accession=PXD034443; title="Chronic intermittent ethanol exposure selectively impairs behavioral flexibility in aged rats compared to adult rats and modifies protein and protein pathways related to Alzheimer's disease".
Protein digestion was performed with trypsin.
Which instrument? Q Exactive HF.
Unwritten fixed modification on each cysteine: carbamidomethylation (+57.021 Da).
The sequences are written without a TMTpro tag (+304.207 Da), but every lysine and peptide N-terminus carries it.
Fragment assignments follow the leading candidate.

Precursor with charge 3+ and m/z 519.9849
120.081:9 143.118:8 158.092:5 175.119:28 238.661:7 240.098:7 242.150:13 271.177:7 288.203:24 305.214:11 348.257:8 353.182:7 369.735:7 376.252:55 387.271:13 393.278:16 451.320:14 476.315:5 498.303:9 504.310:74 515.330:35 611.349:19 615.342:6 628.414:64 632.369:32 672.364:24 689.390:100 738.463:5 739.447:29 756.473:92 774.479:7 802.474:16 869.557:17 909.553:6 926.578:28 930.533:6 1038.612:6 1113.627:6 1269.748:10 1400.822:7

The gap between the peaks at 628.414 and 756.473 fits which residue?
Here the gap is 128.059, a match for glutamine (Q) with its residue mass of 128.059.

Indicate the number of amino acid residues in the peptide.
Peptide length = 11 residues.

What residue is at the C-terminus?
That is arginine (R).

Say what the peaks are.
158.092: y1-17
175.119: y1
242.150: int. LQ
271.177: y2-17
288.203: y2
305.214: intact tag
348.257: a1
376.252: b1
387.271: y3
476.315: a2
498.303: y4-17
504.310: b2
515.330: y4
615.342: b3-17
628.414: y5
632.369: b3
672.364: b4-17
689.390: b4
739.447: y6-17
756.473: y6
774.479: a5
802.474: b5
869.557: y7
909.553: y8-17
926.578: y8
930.533: b6

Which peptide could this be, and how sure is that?
1) AQQGLQLQVLR 99%

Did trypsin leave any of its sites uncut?
Missed sites: 0.

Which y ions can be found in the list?
y1, y2, y3, y4, y5, y6, y7 and y8.

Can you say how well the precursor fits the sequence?
Compared with the calculated m/z (519.9847), the error amounts to +0.4 ppm.

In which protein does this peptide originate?
Leucine zipper putative tumor suppressor 3 (Lzts3, Q8K1Q4), residues 415 to 425; the same sequence is also encoded elsewhere (other genes: 1).